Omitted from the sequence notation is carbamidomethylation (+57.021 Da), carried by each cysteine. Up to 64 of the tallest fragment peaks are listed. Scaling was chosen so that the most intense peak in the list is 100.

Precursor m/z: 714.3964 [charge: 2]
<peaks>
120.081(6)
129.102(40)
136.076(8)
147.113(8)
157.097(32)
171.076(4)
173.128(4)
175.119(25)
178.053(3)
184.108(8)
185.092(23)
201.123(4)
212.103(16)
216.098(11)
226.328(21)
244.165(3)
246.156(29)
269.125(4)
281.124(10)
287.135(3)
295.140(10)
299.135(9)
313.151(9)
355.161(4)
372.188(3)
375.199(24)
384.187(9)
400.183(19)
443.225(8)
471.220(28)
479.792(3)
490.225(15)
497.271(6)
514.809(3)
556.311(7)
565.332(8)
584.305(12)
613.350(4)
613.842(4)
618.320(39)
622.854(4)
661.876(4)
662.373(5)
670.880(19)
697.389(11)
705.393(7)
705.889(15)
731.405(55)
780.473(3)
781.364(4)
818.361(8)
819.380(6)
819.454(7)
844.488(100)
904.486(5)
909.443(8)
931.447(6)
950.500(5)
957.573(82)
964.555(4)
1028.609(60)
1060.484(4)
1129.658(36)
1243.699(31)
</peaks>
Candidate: SPNTAILIKDEAR (0.99)
Molecular formula: C61H106N18O21
Precursor mass error: +0.2 ppm
Intensity explained: 82%
Matched peaks:
  175.119 y1
  246.156 y2
  375.199 y3
  490.225 y4
  618.320 y5
  731.405 y6
  844.488 y7
  957.573 y8
  1028.609 y9
  514.809 y9²⁺
  1129.658 y10
  565.332 y10²⁺
  1243.699 y11
  670.880 y12²⁺
  185.092 b2
  299.135 b3
  400.183 b4
  471.220 b5
  584.305 b6
  697.389 b7
  613.350 y11-H2O²⁺
  613.842 y11-NH3²⁺
  661.876 y12-H2O²⁺
  662.373 y12-NH3²⁺
  281.124 b3-H2O
  157.097 a2
  372.188 a4
  443.225 a5
  556.311 a6
  705.393 p-H2O²⁺
  705.889 p-NH3²⁺
  184.108 int. PN-CO
  212.103 int. PN
  216.098 int. NT
  269.125 int. NTA-H2O
  287.135 int. NTA
  295.140 int. PNT-H2O
  313.151 int. PNT
  384.187 int. PNTA
  497.271 int. PNTAI

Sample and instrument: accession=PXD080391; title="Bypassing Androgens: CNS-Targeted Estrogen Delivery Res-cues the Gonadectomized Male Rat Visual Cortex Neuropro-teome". Taxon: Rattus norvegicus. Conditions of this sample: strain: Brown Norway; material: visual cortex; treatment: orchiectomy. Digested with trypsin. For these measurements the instrument was Orbitrap Exploris 480.